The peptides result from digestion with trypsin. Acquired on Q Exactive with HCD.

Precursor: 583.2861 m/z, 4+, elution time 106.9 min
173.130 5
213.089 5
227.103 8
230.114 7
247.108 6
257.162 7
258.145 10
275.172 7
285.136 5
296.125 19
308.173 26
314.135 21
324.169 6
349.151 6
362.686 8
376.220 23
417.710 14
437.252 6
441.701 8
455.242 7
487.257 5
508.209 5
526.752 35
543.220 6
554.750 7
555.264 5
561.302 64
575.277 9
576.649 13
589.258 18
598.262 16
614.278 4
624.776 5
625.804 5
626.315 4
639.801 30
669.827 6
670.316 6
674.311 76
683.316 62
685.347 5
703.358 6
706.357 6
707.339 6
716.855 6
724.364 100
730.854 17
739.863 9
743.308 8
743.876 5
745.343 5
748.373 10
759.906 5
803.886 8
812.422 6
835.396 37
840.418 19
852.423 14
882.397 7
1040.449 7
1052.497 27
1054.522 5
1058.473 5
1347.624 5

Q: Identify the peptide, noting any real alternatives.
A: VAHFTFHPDPESLQYGQTQK
Chance of being right: 0.99

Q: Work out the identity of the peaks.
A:
* 213.089 = int(PD)
* 227.103 = int(PE)
* 230.114 = int(QT)
* 257.162 = y2-H2O
* 258.145 = y2-NH3
* 275.172 = y2
* 285.136 = int(HF)
* 296.125 = int(PES-H2O)
* 308.173 = b3
* 314.135 = int(PES)
* 349.151 = int(QYG)
* 362.686 = y6++
* 376.220 = y3
* 417.710 = y7-H2O++
* 455.242 = b4
* 487.257 = y4-NH3
* 526.752 = b9++
* 561.302 = y5
* 575.277 = b10++
* 639.801 = b11++
* 674.311 = b12-H2O++
* 683.316 = b12++
* 685.347 = b6-H2O
* 703.358 = b6
* 706.357 = y6-H2O
* 707.339 = y6-NH3
* 724.364 = y6
* 730.854 = b13-H2O++
* 739.863 = b13++
* 803.886 = b14++
* 812.422 = a7
* 835.396 = y7-NH3
* 840.418 = b7
* 852.423 = y7
* 1052.497 = b9
* 1347.624 = b12-H2O